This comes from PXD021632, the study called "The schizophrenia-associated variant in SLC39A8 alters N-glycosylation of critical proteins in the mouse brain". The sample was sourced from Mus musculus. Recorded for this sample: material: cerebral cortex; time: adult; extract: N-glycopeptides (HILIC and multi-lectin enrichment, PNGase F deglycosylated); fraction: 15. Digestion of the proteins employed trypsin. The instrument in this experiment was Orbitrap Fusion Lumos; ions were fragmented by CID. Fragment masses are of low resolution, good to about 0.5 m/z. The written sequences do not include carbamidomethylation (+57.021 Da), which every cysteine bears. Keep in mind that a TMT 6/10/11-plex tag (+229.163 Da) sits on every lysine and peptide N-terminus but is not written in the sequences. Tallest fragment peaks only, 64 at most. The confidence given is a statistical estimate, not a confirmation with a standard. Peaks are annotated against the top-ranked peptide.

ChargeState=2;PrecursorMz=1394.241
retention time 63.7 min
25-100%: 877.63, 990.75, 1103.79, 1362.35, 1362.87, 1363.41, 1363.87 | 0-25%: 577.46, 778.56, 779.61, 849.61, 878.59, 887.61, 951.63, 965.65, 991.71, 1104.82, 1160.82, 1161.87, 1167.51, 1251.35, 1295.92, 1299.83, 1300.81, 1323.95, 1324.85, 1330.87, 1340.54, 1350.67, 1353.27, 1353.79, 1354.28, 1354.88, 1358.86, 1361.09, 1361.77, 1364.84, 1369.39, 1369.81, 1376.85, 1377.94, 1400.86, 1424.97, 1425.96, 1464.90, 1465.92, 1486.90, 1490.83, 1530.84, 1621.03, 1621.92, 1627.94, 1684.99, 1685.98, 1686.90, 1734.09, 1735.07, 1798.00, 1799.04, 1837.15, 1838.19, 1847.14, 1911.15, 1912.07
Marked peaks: y8 = 951.63; y13 = 1464.90; y14 = 1627.94; y15 = 1684.99; y16 = 1798.00; y17 = 1911.15; b3 = 577.46; b5 = 778.56; b6 = 877.63; b7 = 990.75; b8 = 1103.79; b9 = 1160.82; b10 = 1323.95; b11 = 1424.97; b13 = 1621.03; b15 = 1837.15; a6 = 849.61; a10 = 1295.92; b5 iso1 = 779.61; b6 iso1 = 878.59; b7 iso1 = 991.71; b8 iso1 = 1104.82; b9 iso1 = 1161.87; b10 iso1 = 1324.85; b11 iso1 = 1425.96; y13 iso1 = 1465.92; b13 iso1 = 1621.92; y15 iso1 = 1685.98; y16 iso1 = 1799.04; b15 iso1 = 1838.19; y17 iso1 = 1912.07
First choice: FSLSNVILGYTPVTN(+0.98)ITSSIM(+15.99)QR, 0.85
PTMs: deamidation on N15 and oxidation on M21; Elemental formula: C121[13C]4H204N29[15N]O39S; Share of listed intensity explained: 47%; Species: Mus musculus; Neutral mass: 2786.467 Da; Stretches of unproven order: F1-L3, S4-N5, P12-V13, T14-N15, I16-R23